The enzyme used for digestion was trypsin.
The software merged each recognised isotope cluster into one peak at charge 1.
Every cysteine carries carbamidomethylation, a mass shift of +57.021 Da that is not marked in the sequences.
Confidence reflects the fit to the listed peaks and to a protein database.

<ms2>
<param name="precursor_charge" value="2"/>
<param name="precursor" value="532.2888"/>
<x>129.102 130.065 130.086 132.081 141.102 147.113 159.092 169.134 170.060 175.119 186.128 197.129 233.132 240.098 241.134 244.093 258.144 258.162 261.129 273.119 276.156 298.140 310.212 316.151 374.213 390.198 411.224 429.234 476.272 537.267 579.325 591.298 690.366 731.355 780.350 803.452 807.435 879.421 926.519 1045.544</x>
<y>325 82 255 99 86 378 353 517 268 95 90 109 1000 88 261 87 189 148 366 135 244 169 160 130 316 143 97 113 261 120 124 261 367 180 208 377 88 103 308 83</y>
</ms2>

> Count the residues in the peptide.
9 residues in total.

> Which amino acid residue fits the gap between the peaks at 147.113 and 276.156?
Between the peaks lies a gap of 129.043, matching glutamate (E), for which the residue mass is 129.043.

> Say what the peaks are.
[(129.102, "y1-H2O"), (130.086, "y1-NH3"), (147.113, "y1"), (197.129, "b2-CH4SO"), (233.132, "a2"), (258.144, "y2-H2O"), (261.129, "b2"), (276.156, "y2"), (298.140, "internal VDT-H2O"), (310.212, "b3-CH4SO"), (316.151, "internal VDT"), (374.213, "b3"), (429.234, "internal LVDT"), (476.272, "y4"), (591.298, "y5"), (690.366, "y6"), (803.452, "y7")]

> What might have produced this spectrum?
M[Oxidation]LLVDTVEK (near certain)

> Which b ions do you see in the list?
b2 and b3.

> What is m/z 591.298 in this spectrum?
Assignment for m/z 591.298: y5, i.e. the last 5 residues (DTVEK), charge 1+.

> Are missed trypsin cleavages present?
Count: 0.